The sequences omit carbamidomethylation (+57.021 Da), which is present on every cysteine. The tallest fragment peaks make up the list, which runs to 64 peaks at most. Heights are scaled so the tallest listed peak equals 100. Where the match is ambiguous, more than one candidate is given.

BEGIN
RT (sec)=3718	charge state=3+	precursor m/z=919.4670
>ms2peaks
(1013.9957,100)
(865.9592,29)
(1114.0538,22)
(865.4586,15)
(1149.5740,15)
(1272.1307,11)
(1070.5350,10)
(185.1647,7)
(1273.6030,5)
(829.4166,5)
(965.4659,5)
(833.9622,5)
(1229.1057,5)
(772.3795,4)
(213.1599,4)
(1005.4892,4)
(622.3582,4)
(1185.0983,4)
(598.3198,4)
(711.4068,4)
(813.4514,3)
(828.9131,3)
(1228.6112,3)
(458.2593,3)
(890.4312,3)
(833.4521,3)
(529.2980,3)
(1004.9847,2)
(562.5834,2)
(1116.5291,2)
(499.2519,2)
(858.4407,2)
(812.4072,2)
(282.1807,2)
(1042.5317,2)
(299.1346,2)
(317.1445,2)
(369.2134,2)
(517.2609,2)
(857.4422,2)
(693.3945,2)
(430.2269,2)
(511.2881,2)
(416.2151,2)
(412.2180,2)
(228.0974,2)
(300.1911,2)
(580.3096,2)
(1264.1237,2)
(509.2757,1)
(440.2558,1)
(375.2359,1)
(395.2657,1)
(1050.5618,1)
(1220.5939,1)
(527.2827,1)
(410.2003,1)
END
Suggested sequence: VLSSAASLPGSELPSSRPEGSQGGELSR picked at isotope +1 (very likely, 90%)
Mods: none; Theoretical neutral mass: 2754.3784 Da; Bond coverage: 13 of 27; Protein: Protein transport protein Sec16A (SEC16A, O15027); Species: Homo sapiens
Fragment annotation:
- y3 +LSR, 375.2359
- y9, 890.4312
- y11 +PE, 1116.5291
- y15++, 772.3795
- y16++ +L, 828.9131
- y19++ +GSE, 965.4659
- y20++ +P, 1013.9957
- y21++ +L, 1070.5350
- y22++ +S, 1114.0538
- y23++ +A, 1149.5740
- y24++ +A, 1185.0983
- y25++ +S, 1228.6112
- y26++ +S, 1272.1307
- b2 +VL, 213.1599
- b3 +S, 300.1911
- b5 +SA, 458.2593
- b6 +A, 529.2980
- y20-H2O++, 1004.9847
- y20-NH3++, 1005.4892
- b3-H2O, 282.1807
- b4-H2O, 369.2134
- b5-H2O, 440.2558
- b6-H2O, 511.2881
- b7-H2O, 598.3198
- b8-H2O, 711.4068
- a2, 185.1647
- int. SSAA, 317.1445
- y16++ iso1, 829.4166
- y25++ iso1, 1229.1057

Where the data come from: The biological source of the sample is Homo sapiens. Sample conditions: strain: NB4; material: cells; medium: RPMI-1640; method: label-free nanoLC-MS/MS, Q Exactive, Top10 HCD. Cleaved with trypsin. Fragmented by HCD.